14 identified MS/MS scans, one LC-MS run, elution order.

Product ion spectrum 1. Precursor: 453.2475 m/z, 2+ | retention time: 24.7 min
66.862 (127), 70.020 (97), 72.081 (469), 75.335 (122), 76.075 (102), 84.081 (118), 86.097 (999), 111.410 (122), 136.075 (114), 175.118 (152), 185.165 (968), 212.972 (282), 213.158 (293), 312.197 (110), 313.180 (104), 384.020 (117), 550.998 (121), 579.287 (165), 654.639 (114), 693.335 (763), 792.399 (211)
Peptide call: LVNM[Dioxidation]QLR [strong]
Elemental formula: C37H68N12O12S
Calculated mass: 904.4800 Da
Share of listed intensity explained: 71%
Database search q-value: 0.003
Precursor neutral mass: 904.480 Da
Residues whose order the peaks leave open: M4-L6
Peak identities: y1 = 175.118, y4 = 579.287, y5 = 693.335, y6 = 792.399, b2 = 213.158, a2 = 185.165, V immonium = 72.081, L/I immonium = 86.097

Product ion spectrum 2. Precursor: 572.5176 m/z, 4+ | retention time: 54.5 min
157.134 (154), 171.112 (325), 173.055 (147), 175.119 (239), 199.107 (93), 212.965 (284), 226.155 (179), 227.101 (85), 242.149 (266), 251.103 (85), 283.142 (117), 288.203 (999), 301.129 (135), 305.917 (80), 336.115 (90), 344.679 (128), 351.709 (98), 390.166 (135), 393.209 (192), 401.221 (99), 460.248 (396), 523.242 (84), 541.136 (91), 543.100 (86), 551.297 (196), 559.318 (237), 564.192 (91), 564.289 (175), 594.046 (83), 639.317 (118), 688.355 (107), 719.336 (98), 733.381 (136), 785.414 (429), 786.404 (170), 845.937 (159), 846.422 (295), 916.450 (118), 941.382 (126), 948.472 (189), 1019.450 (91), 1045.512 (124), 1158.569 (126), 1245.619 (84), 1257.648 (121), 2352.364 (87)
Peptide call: GDYFYHSENPKYPEVGDLR isolated at M+1 [very strong]
Elemental formula: C104H144N26O33
Calculated mass: 2285.0389 Da
Share of listed intensity explained: 41%
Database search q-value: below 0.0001
Protein: Transmembrane protein 43 (TMEM43, A0AAA9S182)
Precursor neutral mass: 2286.041 Da (M+1 peak)
Residues whose order the peaks leave open: G1-D2, F4-K11, G16-D17
Peak identities: y1 = 175.119, y2 = 288.203, y4 = 460.248, y5 = 559.318, y6 = 688.355, y6 2+ = 344.679, y7 = 785.414, y7 2+ = 393.209, y8 = 948.472, b2 = 173.055, b3 = 336.115, internal YPE = 390.166

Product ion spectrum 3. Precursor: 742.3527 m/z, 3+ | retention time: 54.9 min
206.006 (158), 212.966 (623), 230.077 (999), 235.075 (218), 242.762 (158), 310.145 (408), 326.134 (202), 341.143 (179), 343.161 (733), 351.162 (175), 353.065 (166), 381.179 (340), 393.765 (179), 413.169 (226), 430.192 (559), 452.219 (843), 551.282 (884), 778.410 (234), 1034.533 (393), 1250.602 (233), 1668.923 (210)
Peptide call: NDLSPTTVM[Oxidation]SEGAQNIVAAM[Dioxidation]K [strong]
Elemental formula: C90H153N25O36S2
Calculated mass: 2224.0351 Da
Share of listed intensity explained: 77%
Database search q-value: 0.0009
Protein: Flavin reductase (NADPH) (BLVRB, P52556)
Precursor neutral mass: 2224.036 Da
Residues whose order the peaks leave open: N1-D2, P5-M9, S10-E11, G12-Q14, N15-I16, M20-K21
Peak identities: y2 = 310.145, y3 = 381.179, y4 = 452.219, y5 = 551.282, y7 = 778.410, y10 = 1034.533, y12 = 1250.602, b2 = 230.077, b3 = 343.161, b4 = 430.192, b3-NH3 = 326.134, b4-NH3 = 413.169, internal M[Oxidation]S = 235.075

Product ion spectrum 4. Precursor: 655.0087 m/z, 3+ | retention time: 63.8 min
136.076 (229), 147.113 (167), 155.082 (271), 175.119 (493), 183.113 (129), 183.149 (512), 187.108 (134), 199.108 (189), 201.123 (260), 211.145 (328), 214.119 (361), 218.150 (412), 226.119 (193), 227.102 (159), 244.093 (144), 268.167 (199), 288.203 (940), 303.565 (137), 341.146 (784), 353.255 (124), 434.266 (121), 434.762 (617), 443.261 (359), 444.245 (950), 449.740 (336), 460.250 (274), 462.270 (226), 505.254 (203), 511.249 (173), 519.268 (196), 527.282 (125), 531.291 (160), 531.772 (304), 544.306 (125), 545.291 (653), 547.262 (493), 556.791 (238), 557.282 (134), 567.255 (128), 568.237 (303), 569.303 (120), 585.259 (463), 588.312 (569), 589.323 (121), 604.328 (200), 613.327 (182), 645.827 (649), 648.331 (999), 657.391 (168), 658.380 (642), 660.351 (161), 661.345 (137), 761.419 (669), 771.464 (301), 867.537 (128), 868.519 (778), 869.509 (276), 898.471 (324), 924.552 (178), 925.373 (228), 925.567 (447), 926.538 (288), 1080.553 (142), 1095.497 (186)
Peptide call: VNAGDQPGADLGPLITPQ[Deamidated]AK [strong]
Elemental formula: C85H139N23O30
Calculated mass: 1962.0058 Da
Share of listed intensity explained: 39%
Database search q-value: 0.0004
Protein: Methylmalonate-semialdehyde/malonate-semialdehyde dehydrogenase [acylating], mitochondrial (ALDH6A1, Q07536)
Precursor neutral mass: 1962.004 Da
Residues whose order the peaks leave open: V1-N2, A3-Q6, P7-G12, P17-Q18
Peak identities: y1 = 147.113, y2 = 218.150, y4 = 444.245, y5 = 545.291, y6 = 658.380, y7 = 771.464, y8 = 868.519, y8 2+ = 434.762, b2 = 214.119, b6 = 585.259, b12 = 1095.497, y2-NH3 = 201.123, y5-H2O = 527.282, y12-NH3 2+ = 604.328, b6-H2O = 567.255, b6-NH3 = 568.237, internal PGA = 226.119, internal AGD = 244.093, internal LGP = 268.167, internal DQP = 341.146, internal PGADLG = 511.249

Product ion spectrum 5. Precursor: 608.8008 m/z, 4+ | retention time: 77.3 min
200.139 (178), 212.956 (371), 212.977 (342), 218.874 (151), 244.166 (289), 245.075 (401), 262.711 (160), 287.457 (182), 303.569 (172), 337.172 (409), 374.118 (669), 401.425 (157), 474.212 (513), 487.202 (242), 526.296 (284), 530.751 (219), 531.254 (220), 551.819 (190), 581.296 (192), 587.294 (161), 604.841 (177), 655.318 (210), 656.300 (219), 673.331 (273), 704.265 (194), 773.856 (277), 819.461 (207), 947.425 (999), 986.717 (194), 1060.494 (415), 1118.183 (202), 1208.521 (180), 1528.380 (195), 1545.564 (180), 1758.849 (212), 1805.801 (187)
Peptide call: QVLGQM[Oxidation]VIDEELLGDGHSYSPK isolated at M+1 [strong]
Elemental formula: C105H167N27O37S
Calculated mass: 2430.1737 Da
Share of listed intensity explained: 61%
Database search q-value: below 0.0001
Protein: Proteasome subunit beta type-4 (PSMB4, Q3T108)
Precursor neutral mass: 2431.174 Da (M+1 peak)
Residues whose order the peaks leave open: Q1-Q5, V7-I8, D9-E11, G14-H17, S18-S20, P21-K22
Peak identities: y2 = 244.166, y5 = 581.296, y9 = 947.425, y9 2+ = 474.212, y10 = 1060.494, y10 2+ = 530.751, y11 2+ = 587.294, y14 2+ = 773.856, y16 = 1758.849, b5 = 526.296, b6 = 673.331, b6-H2O = 655.318, b6-NH3 = 656.300, a2 = 200.139, internal DE = 245.075, internal DEE = 374.118, internal IDEE = 487.202, y10 2+ isotope = 531.254

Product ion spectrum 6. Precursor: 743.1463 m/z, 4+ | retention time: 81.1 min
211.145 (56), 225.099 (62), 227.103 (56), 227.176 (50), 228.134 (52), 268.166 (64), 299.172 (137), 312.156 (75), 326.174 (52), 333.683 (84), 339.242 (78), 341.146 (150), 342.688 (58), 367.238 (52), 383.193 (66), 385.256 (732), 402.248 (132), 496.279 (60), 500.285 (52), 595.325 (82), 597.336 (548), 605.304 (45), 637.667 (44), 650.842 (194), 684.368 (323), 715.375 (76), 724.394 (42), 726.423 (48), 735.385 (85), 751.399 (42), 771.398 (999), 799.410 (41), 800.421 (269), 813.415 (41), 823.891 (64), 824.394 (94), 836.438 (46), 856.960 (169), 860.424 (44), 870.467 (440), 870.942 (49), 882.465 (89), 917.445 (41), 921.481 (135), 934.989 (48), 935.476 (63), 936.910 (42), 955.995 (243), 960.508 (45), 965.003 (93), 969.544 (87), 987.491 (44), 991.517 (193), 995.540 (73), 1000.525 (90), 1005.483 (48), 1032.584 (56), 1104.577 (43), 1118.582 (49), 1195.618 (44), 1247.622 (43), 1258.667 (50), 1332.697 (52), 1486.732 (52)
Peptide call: IGPVEVESALAEHPAVLESAVVSSPDPIR isolated at M+1 [very strong]
Elemental formula: C131H214N34O44
Calculated mass: 2967.5553 Da
Share of listed intensity explained: 72%
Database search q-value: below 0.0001
Protein: medium-chain acyl-CoA ligase (ACSM5, E1BHV3)
Precursor neutral mass: 2968.556 Da (M+1 peak)
Residues whose order the peaks leave open: I1-P3, V6-E7, S8-A9, A11-E12, A15-V16, P27-R29
Peak identities: y3 = 385.256, y4 = 500.285, y5 = 597.336, y5 2+ = 299.172, y6 = 684.368, y6 2+ = 342.688, y7 = 771.398, y8 = 870.467, y9 = 969.544, b3 = 268.166, b4 = 367.238, b5 = 496.279, b7 = 724.394, b9 = 882.465, b10 = 995.540, b12 = 1195.618, b13 = 1332.697, b14 2+ = 715.375, b16 2+ = 800.421, b17 2+ = 856.960, b18 2+ = 921.481, b19 2+ = 965.003, b20 2+ = 1000.525, y6-H2O 2+ = 333.683, b19-H2O 2+ = 955.995, b20-H2O 2+ = 991.517, a4 = 339.242, internal PI = 211.145, internal PVE = 326.174, internal GPVE = 383.193

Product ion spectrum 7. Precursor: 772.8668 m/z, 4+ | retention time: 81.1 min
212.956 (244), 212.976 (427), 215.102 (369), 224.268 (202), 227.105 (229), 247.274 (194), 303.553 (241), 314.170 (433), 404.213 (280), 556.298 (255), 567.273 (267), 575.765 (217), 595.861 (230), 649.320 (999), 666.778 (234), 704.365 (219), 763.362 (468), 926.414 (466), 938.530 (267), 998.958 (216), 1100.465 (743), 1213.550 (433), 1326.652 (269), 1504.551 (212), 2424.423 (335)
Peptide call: VDVLENQTM[Oxidation]DTANELAILC[Propionamide]YNPEFEK isolated at M+2 [strong]
Elemental formula: C133H208N32O48S2
Calculated mass: 3085.4260 Da
Share of listed intensity explained: 52%
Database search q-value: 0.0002
Precursor neutral mass: 3087.438 Da (M+2 peak)
Residues whose order the peaks leave open: V1-D2, L4-E5, N6-A16, P22-K26
Peak identities: y5 = 649.320, y6 = 763.362, y7 = 926.414, y8 = 1100.465, y9 = 1213.550, y10 = 1326.652, b2 = 215.102, b3 = 314.170, b5 = 556.298

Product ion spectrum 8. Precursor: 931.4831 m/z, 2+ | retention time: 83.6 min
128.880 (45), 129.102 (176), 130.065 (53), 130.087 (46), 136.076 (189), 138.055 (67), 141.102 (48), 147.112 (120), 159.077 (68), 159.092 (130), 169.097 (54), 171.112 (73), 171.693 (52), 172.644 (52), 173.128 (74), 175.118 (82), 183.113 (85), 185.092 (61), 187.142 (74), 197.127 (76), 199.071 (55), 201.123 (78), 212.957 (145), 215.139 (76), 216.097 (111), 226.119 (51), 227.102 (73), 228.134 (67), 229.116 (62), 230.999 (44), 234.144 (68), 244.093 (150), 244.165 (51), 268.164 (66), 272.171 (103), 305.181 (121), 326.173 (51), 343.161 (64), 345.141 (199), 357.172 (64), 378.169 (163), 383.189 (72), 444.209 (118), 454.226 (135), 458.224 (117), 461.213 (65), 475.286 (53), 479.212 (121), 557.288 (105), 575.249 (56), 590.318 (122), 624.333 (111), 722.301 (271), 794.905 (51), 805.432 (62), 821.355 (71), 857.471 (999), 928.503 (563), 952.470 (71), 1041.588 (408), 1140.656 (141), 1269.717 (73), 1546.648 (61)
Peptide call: C[Trioxidation]IITNEVLAPAVDAVASK [strong]
Elemental formula: C79H136N20O29S
Calculated mass: 1860.9503 Da
Share of listed intensity explained: 70%
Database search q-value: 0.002
Protein: medium-chain acyl-CoA ligase (ACSM3, F1MES1)
Precursor neutral mass: 1860.952 Da
Residues whose order the peaks leave open: C1-I3, P10-V12, A14-V15
Peak identities: y1 = 147.112, y2 = 234.144, y3 = 305.181, y5 = 475.286, y6 = 590.318, y9 = 857.471, y10 = 928.503, y11 = 1041.588, y12 = 1140.656, y13 = 1269.717, b3 = 378.169, b4 = 479.212, b6 = 722.301, y1-H2O = 129.102, y1-NH3 = 130.087, b5-H2O = 575.249, internal AP-CO = 141.102, internal AS = 159.077, internal AP = 169.097, internal AV = 171.112, internal IT-CO = 187.142, internal IT-H2O = 197.127, internal EV-CO = 201.123, internal IT = 215.139, internal TN = 216.097, internal EV = 229.116, internal NE = 244.093, internal PAV = 268.164, internal NEV = 343.161, internal TNE = 345.141, internal PAVD = 383.189, internal TNEV = 444.209, internal PAVDA = 454.226, internal ITNE = 458.224

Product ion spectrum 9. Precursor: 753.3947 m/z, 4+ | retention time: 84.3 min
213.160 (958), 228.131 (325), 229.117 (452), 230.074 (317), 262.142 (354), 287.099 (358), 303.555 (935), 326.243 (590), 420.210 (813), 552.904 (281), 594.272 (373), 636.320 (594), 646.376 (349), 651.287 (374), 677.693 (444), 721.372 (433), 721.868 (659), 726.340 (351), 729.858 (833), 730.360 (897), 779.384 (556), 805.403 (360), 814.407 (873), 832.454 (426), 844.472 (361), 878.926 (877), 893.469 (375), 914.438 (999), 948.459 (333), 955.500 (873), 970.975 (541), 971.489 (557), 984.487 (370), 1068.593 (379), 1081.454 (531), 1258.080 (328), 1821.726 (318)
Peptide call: VLLLSEDGQILAEADGLSTNHWLIGTDK isolated at M+2 [strong]
Elemental formula: C133H214N34O45
Calculated mass: 3007.5502 Da
Share of listed intensity explained: 51%
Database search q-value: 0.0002
Protein: N-acetyl-D-glucosamine kinase (NAGK, Q3SZM9)
Precursor neutral mass: 3009.550 Da (M+2 peak)
Residues whose order the peaks leave open: V1-L2, L4-Q9, A14-D15, G16-L17, S18-H21, G25-T26, D27-K28
Peak identities: y2 = 262.142, y4 = 420.210, y6 = 646.376, y7 = 832.454, y11 2+ = 636.320, y13 2+ = 721.372, y15 2+ = 814.407, y16 2+ = 878.926, y17 2+ = 914.438, y18 2+ = 970.975, b2 = 213.160, b3 = 326.243, b9 = 955.500, b10 = 1068.593, y15-H2O 2+ = 805.403, y13 2+ isotope = 721.868

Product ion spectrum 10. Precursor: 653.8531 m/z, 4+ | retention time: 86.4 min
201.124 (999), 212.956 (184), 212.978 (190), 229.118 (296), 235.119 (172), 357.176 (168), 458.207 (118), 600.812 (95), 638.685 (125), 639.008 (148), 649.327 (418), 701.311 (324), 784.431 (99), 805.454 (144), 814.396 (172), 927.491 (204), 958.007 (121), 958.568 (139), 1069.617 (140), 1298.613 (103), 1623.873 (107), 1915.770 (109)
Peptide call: DLQDLLPHLGLVPC[Propionamide]VLIGHSMGGR isolated at M+1 [strong]
Elemental formula: C115H191N33O32S2
Calculated mass: 2610.3774 Da
Share of listed intensity explained: 67%
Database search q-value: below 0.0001
Protein: sn-1-specific diacylglycerol lipase ABHD11 (ABHD11, Q3SZ73)
Precursor neutral mass: 2611.383 Da (M+1 peak)
Residues whose order the peaks leave open: D1-L2, D4-L6, P7-V12, C14-V15, G18-R24
Peak identities: y7 = 701.311, y8 = 814.396, y9 = 927.491, y11 2+ = 600.812, y12 2+ = 649.327, y18 3+ = 638.685, b2 = 229.118, b3 = 357.176, b14-H2O 2+ = 784.431, a2 = 201.124, internal PH = 235.119

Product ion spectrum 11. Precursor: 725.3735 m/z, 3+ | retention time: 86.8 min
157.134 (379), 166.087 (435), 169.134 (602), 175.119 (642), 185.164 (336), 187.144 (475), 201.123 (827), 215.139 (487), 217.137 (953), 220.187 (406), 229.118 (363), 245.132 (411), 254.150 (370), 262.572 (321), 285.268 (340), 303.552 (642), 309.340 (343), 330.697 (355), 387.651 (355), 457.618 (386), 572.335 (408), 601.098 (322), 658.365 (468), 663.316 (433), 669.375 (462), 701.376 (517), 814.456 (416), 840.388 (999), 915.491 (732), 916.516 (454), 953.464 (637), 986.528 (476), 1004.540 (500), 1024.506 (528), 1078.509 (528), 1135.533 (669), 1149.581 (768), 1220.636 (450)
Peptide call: GTSTHDGIAIAYATLEHFIR isolated at M+1 [strong]
Elemental formula: C97H149N27O30
Calculated mass: 2172.0964 Da
Share of listed intensity explained: 33%
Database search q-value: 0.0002
Protein: MutS homolog 3 (MSH3, A0A3Q1NHH2)
Precursor neutral mass: 2173.099 Da (M+1 peak)
Residues whose order the peaks leave open: G1-A9, H17-I19
Peak identities: y1 = 175.119, y4 = 572.335, y5 = 701.376, y6 = 814.456, y7 = 915.491, y8 = 986.528, y10 = 1220.636, b9 = 840.388, b10 = 953.464, b11 = 1024.506, y11-H2O 2+ = 658.365

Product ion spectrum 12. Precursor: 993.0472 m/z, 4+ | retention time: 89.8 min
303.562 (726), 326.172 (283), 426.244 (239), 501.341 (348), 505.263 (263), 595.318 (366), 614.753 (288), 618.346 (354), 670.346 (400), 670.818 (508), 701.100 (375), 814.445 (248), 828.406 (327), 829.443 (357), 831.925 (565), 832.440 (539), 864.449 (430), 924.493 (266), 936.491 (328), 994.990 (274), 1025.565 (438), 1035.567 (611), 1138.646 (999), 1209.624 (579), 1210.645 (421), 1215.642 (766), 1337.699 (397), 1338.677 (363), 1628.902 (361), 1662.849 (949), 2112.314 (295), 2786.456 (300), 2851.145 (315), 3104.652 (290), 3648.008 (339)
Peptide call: YLLDLPNPVIPVAVSSELISLAPEVQSSEEYIQLLK isolated at M+2 [strong]
Elemental formula: C183H296N40O57
Calculated mass: 3966.1493 Da
Share of listed intensity explained: 41%
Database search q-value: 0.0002
Protein: Phosphatidylinositol 3-kinase regulatory subunit alpha (PIK3R1, P23727)
Precursor neutral mass: 3968.160 Da (M+2 peak)
Residues whose order the peaks leave open: Y1-D4, P6-N7, P8-V9, P11-A22, P23-V25, E29-I32, Q33-K36
Peak identities: y4 = 501.341, y8 = 1035.567, y10 = 1209.624, y11 = 1337.699, y14 = 1662.849, y14 2+ = 831.925, b4 = 505.263, b5 = 618.346, b7 = 829.443, b9 = 1025.565, b10 = 1138.646, internal DLP = 326.172

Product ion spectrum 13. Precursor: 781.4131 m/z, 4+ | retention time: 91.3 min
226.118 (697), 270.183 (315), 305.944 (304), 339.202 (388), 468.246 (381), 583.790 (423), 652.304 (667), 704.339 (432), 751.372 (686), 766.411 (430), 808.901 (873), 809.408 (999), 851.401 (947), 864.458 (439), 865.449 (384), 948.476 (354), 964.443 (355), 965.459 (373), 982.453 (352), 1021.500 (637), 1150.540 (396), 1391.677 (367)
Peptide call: VISM[Oxidation]YAETAIALLLPQLEQGLFDDLWR isolated at M+1 [strong]
Elemental formula: C144H225N33O42S
Calculated mass: 3120.6206 Da
Share of listed intensity explained: 67%
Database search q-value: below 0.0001
Protein: Stalled ribosome sensor GCN1 (GCN1, A0A3Q1N191)
Precursor neutral mass: 3121.623 Da (M+1 peak)
Residues whose order the peaks leave open: V1-A9, I10-L13, P15-Q16, L17-Q19, G20-L21, D23-R27
Peak identities: y5 = 704.339, y6 = 851.401, y8 = 1021.500, y11 = 1391.677, y13 2+ = 808.901, y14 2+ = 865.449, b9 = 982.453, y12-H2O 2+ = 751.372, b9-H2O = 964.443, internal PQ = 226.118, internal LPQ = 339.202, internal PQLE = 468.246, y13 2+ isotope = 809.408

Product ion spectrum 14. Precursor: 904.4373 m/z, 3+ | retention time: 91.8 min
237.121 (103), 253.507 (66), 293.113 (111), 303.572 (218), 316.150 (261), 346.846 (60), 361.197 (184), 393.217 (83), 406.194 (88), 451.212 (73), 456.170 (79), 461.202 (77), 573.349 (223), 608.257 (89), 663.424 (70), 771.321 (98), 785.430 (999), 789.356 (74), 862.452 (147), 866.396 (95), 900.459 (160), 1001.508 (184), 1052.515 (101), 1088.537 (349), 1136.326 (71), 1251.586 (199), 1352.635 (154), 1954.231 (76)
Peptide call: SDLYEYIVDFLTYSTDPDLVWR isolated at M+1 [very strong]
Elemental formula: C127H180N26O40
Calculated mass: 2709.2850 Da
Share of listed intensity explained: 75%
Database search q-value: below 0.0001
Protein: Transforming growth factor-beta receptor-associated protein 1 (TGFBRAP1, A7MB11)
Precursor neutral mass: 2710.290 Da (M+1 peak)
Residues whose order the peaks leave open: S1-L3, Y4-E5, I7-L11, P17-D18, L19-V20, W21-R22
Peak identities: y2 = 361.197, y4 = 573.349, y6 = 785.430, y6 2+ = 393.217, y7 = 900.459, y8 = 1001.508, y9 = 1088.537, y10 = 1251.586, y11 = 1352.635, b3 = 316.150, b5 = 608.257, b6 = 771.321, b4-H2O = 461.202, b7-H2O = 866.396, internal YE = 293.113, internal LYE = 406.194

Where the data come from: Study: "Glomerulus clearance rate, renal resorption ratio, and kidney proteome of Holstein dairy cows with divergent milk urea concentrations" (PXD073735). Organism(s): Bos taurus. Experimental condition: strain: German Holstein; material: kidney cortex and medulla; medium: total mixed ration, 15% crude protein. The proteins had been digested by trypsin. The experiment used Q Exactive HF as its mass spectrometer.